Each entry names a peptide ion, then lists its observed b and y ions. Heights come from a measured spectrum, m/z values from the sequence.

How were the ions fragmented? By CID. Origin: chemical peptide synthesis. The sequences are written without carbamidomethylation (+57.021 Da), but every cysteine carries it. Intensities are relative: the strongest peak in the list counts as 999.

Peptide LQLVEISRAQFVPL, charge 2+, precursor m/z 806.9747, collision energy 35
-----
229.155;104 "y(2)"
242.150;11 "b(2)"
328.223;61 "y(3)"
355.234;29 "b(3)"
454.302;56 "b(4)"
459.264;17 "y(8)^2+"
470.285;30 "b(8)^2+"
475.292;50 "y(4)"
569.833;46 "b(10)^2+"
580.327;66 "y(10)^2+"
583.345;20 "b(5)"
603.350;57 "y(5)"
643.367;320 "b(11)^2+"
674.387;125 "y(6)"
686.403;140 "y(12)^2+"
692.901;963 "b(12)^2+"
696.429;96 "b(6)"
741.427;999 "b(13)^2+"
750.433;285 "y(13)^2+"
783.461;311 "b(7)"
830.488;54 "y(7)"
917.520;18 "y(8)"
939.562;67 "b(8)"
1010.599;64 "b(9)"
1030.604;65 "y(9)"
1138.658;86 "b(10)"
1159.647;25 "y(10)"
1258.715;11 "y(11)"
1285.726;125 "b(11)"
1371.799;13 "y(12)"
1384.795;863 "b(12)"
1481.848;17 "b(13)"
1499.858;8 "y(13)"
-----

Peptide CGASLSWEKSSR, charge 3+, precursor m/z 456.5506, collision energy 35
-----
175.095;46 "y(3)^2+"
175.119;46 "y(1)"
218.059;138 "b(2)"
239.143;26 "y(4)^2+"
262.151;37 "y(2)"
289.096;215 "b(3)"
303.664;37 "y(5)^2+"
349.183;124 "y(3)"
376.129;66 "b(4)"
396.704;145 "y(6)^2+"
440.220;683 "y(7)^2+"
477.278;78 "y(4)"
489.213;82 "b(5)"
496.762;302 "y(8)^2+"
510.234;14 "b(9)^2+"
540.278;999 "y(9)^2+"
553.750;63 "b(10)^2+"
575.796;629 "y(10)^2+"
576.245;494 "b(6)"
597.266;30 "b(11)^2+"
604.307;641 "y(11)^2+"
606.321;81 "y(5)"
762.324;15 "b(7)"
792.400;11 "y(6)"
879.432;12 "y(7)"
891.367;3 "b(8)"
-----

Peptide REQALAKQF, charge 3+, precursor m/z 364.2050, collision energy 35
-----
166.086;118 "y(1)"
207.608;40 "b(3)^2+"
243.127;154 "b(4)^2+"
247.142;92 "y(4)^2+"
286.151;160 "b(2)"
294.145;23 "y(2)"
299.669;660 "b(5)^2+"
303.684;245 "y(5)^2+"
335.188;144 "b(6)^2+"
339.203;51 "y(6)^2+"
399.235;20 "b(7)^2+"
403.232;7 "y(7)^2+"
414.210;194 "b(3)"
422.240;155 "y(3)"
463.264;330 "b(8)^2+"
485.247;899 "b(4)"
493.277;999 "y(4)"
598.331;66 "b(5)"
606.361;136 "y(5)"
669.368;9 "b(6)"
677.398;12 "y(6)"
797.463;50 "b(7)"
-----

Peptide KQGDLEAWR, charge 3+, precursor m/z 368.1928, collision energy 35
-----
129.084;60 "b(2)^2+"
157.595;6 "b(3)^2+"
175.119;87 "y(1)"
181.103;18 "y(2)^2+"
215.108;36 "b(4)^2+"
216.621;284 "y(3)^2+"
271.650;137 "b(5)^2+"
281.143;95 "y(4)^2+"
314.182;21 "b(3)"
336.172;999 "b(6)^2+"
337.685;48 "y(5)^2+"
361.198;484 "y(2)"
395.198;7 "y(6)^2+"
423.709;6 "y(7)^2+"
429.209;251 "b(4)"
432.235;912 "y(3)"
464.730;28 "b(8)^2+"
487.738;48 "y(8)^2+"
542.293;281 "b(5)"
561.278;122 "y(4)"
671.336;121 "b(6)"
674.362;1 "y(5)"
742.373;9 "b(7)"
789.389;1 "y(6)"
-----

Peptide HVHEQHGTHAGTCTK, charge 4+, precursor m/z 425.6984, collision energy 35
-----
147.113;30 "y(1)"
237.135;133 "b(2)"
248.160;13 "y(2)"
252.122;15 "b(4)^2+"
255.123;6 "y(4)^2+"
258.790;28 "y(7)^3+"
275.797;10 "b(7)^3+"
283.634;8 "y(5)^2+"
316.151;281 "b(5)^2+"
319.152;158 "y(6)^2+"
355.165;604 "b(9)^3+"
357.166;285 "y(10)^3+"
374.194;77 "b(3)"
378.844;291 "b(10)^3+"
387.682;375 "y(7)^2+"
397.852;147 "b(11)^3+"
399.853;150 "y(11)^3+"
408.191;999 "y(3)"
431.534;180 "b(12)^3+"
442.867;154 "y(12)^3+"
466.716;249 "y(9)^2+"
484.878;44 "b(13)^3+"
488.553;727 "y(13)^3+"
503.236;330 "b(4)"
509.239;353 "y(4)"
518.560;260 "b(14)^3+"
521.576;431 "y(14)^3+"
532.244;974 "b(9)^2+"
535.246;356 "y(10)^2+"
566.260;572 "y(5)"
599.275;37 "y(11)^2+"
631.295;82 "b(5)"
637.297;434 "y(6)"
646.798;68 "b(12)^2+"
663.796;34 "y(12)^2+"
774.356;3 "y(7)"
781.860;6 "y(14)^2+"
-----

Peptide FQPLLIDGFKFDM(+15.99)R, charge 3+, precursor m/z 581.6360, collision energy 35
-----
175.119;3 "y(1)"
219.094;1 "y(3)^2+"
276.134;606 "b(2)"
292.628;1 "y(4)^2+"
322.154;77 "y(2)"
356.676;6 "y(5)^2+"
373.187;4 "b(3)"
430.210;5 "y(6)^2+"
437.181;7 "y(3)"
458.721;32 "y(7)^2+"
486.271;14 "b(4)"
516.234;21 "y(8)^2+"
572.776;58 "y(9)^2+"
584.250;3 "y(4)"
599.355;10 "b(5)"
629.318;21 "y(10)^2+"
685.860;10 "y(11)^2+"
711.377;132 "b(12)^2+"
712.439;61 "b(6)"
734.387;999 "y(12)^2+"
784.895;2 "b(13)^2+"
798.416;11 "y(13)^2+"
827.466;8 "b(7)"
859.413;2 "y(6)"
884.488;4 "b(8)"
916.435;16 "y(7)"
1031.462;6 "y(8)"
1031.556;6 "b(9)"
1144.546;2 "y(9)"
1159.651;1 "b(10)"
1257.630;1 "y(10)"
1306.719;1 "b(11)"
1370.714;1 "y(11)"
-----

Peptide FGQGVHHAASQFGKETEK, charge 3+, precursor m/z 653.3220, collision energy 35
-----
189.105;2 "y(3)^2+"
205.097;34 "b(2)"
276.155;39 "y(2)"
333.156;75 "b(3)"
346.185;51 "y(6)^2+"
377.203;124 "y(3)"
382.185;12 "b(7)^2+"
390.177;41 "b(4)"
417.704;85 "b(8)^2+"
419.719;81 "y(7)^2+"
453.222;104 "b(9)^2+"
489.246;81 "b(5)"
496.738;127 "b(10)^2+"
506.246;73 "y(4)"
527.264;129 "y(9)^2+"
560.768;282 "b(11)^2+"
562.783;105 "y(10)^2+"
598.301;236 "y(11)^2+"
626.305;252 "b(6)"
634.302;186 "b(12)^2+"
634.341;186 "y(5)"
662.813;41 "b(13)^2+"
666.831;190 "y(12)^2+"
691.362;254 "y(6)"
726.860;122 "b(14)^2+"
735.360;663 "y(13)^2+"
763.363;76 "b(7)"
784.894;158 "y(14)^2+"
791.381;224 "b(15)^2+"
813.405;999 "y(15)^2+"
834.401;86 "b(8)"
838.430;246 "y(7)"
841.905;35 "b(16)^2+"
877.434;108 "y(16)^2+"
905.438;232 "b(9)"
905.945;232 "y(17)^2+"
906.427;695 "b(17)^2+"
966.489;39 "y(8)"
992.470;42 "b(10)"
1053.521;87 "y(9)"
1120.528;46 "b(11)"
1124.558;76 "y(10)"
1195.595;47 "y(11)"
1267.597;17 "b(12)"
1324.618;7 "b(13)"
1332.654;9 "y(12)"
1469.713;1 "y(13)"
-----

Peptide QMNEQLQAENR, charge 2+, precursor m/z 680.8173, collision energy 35
-----
260.106;77 "b(2)"
289.162;314 "y(2)"
374.149;25 "b(3)"
418.204;385 "y(3)"
429.725;9 "y(7)^2+"
489.242;999 "y(4)"
494.246;2 "y(8)^2+"
503.192;144 "b(4)"
551.268;62 "y(9)^2+"
617.300;920 "y(5)"
631.250;98 "b(5)"
730.384;511 "y(6)"
744.334;163 "b(6)"
858.443;338 "y(7)"
872.393;192 "b(7)"
943.430;35 "b(8)"
987.485;142 "y(8)"
1072.473;74 "b(9)"
1101.528;265 "y(9)"
1186.516;36 "b(10)"
1232.569;3 "y(10)"
-----

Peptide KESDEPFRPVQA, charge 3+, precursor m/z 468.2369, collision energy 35
-----
218.114;10 "y(2)"
230.606;1 "b(4)^2+"
258.145;1 "b(2)"
295.127;19 "b(5)^2+"
317.182;1 "y(3)"
343.653;15 "b(6)^2+"
345.177;2 "b(3)"
359.206;1 "y(6)^2+"
407.732;39 "y(7)^2+"
414.235;14 "y(4)"
417.187;15 "b(7)^2+"
460.204;11 "b(4)"
472.253;1 "y(8)^2+"
495.238;45 "b(8)^2+"
543.764;4 "b(9)^2+"
570.336;9 "y(5)"
573.283;4 "y(10)^2+"
589.246;80 "b(5)"
593.299;212 "b(10)^2+"
637.804;16 "y(11)^2+"
657.328;999 "b(11)^2+"
686.299;5 "b(6)"
717.404;4 "y(6)"
814.457;3 "y(7)"
833.368;1 "b(7)"
1058.526;1 "y(9)"
1185.590;1 "b(10)"
-----

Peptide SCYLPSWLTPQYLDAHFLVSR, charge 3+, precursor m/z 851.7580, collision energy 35
-----
248.070;9 "b(2)"
262.151;6 "y(2)"
311.190;2 "y(5)^2+"
361.219;6 "y(3)"
411.133;119 "b(3)"
415.238;11 "y(7)^2+"
472.751;9 "y(8)^2+"
474.303;11 "y(4)"
524.217;77 "b(4)"
529.293;8 "y(9)^2+"
621.270;21 "b(5)"
621.372;21 "y(5)"
674.854;18 "y(11)^2+"
708.302;18 "b(6)"
723.380;64 "y(12)^2+"
758.431;14 "y(6)"
773.904;67 "y(13)^2+"
829.468;122 "y(7)"
830.446;79 "y(14)^2+"
894.381;35 "b(7)"
923.486;39 "y(15)^2+"
944.495;14 "y(8)"
966.951;36 "b(16)^2+"
967.002;36 "y(16)^2+"
1007.466;25 "b(8)"
1015.528;999 "y(17)^2+"
1040.485;19 "b(17)^2+"
1057.579;16 "y(9)"
1072.070;136 "y(18)^2+"
1097.027;10 "b(18)^2+"
1108.513;16 "b(9)"
1146.562;8 "b(19)^2+"
1153.602;157 "y(19)^2+"
1190.078;14 "b(20)^2+"
1205.566;12 "b(10)"
1220.642;13 "y(10)"
1233.617;8 "y(20)^2+"
1333.625;9 "b(11)"
1445.754;18 "y(12)"
1496.688;2 "b(12)"
1546.801;3 "y(13)"
1659.885;1 "y(14)"
1795.836;1 "b(15)"
1845.965;2 "y(15)"
-----